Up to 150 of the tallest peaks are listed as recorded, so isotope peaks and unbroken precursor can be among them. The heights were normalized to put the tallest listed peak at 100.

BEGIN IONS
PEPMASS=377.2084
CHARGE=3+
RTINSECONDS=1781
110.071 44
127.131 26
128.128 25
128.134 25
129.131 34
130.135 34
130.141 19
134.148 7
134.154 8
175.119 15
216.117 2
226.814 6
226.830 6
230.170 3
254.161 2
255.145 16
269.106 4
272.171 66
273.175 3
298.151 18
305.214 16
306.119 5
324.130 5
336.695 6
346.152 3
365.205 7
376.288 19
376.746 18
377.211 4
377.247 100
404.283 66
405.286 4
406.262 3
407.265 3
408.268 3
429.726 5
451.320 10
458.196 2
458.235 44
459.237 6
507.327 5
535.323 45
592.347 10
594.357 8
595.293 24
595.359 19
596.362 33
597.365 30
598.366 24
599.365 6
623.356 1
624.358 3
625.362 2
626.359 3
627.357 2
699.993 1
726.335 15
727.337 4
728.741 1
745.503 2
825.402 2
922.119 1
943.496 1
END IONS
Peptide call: (+304.21)-VMHGEPR
Posterior probability: 0.99
PTMs: a TMTpro tag on the N-terminus
Theoretical neutral mass: 1128.6035 Da
Precursor mass error: -0.1 ppm
Explained intensity: 65%
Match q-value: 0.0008
Precursor neutral mass: 1128.603 Da
Order not shown by the fragments: none
What each peak is: 110.071 = imm. H | 127.131 = tag reporter | 128.128 = tag reporter | 128.134 = tag reporter | 129.131 = tag reporter | 130.135 = tag reporter | 130.141 = tag reporter | 134.148 = tag reporter | 134.154 = tag reporter | 175.119 = y(1)+ | 254.161 = y(2)-H2O+ | 255.145 = y(2)-NH3+ | 269.106 = int MH | 272.171 = y(2)+ | 273.175 = y(2)+ M+1 | 298.151 = y(5)++ | 305.214 = intact tag | 306.119 = int HGE-H2O | 324.130 = int HGE | 336.695 = b(3)++ | 365.205 = b(4)++ | 377.211 = precursor+++ | 404.283 = b(1)+ | 405.286 = b(1)+ M+1 | 429.726 = b(5)++ | 458.235 = y(4)+ | 459.237 = y(4)+ M+1 | 507.327 = a(2)+ | 535.323 = b(2)+ | 595.293 = y(5)+ | 726.335 = y(6)+ | 727.337 = y(6)+ M+1

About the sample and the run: Digestion protease: trypsin. Acquisition instrument: Orbitrap Fusion Lumos.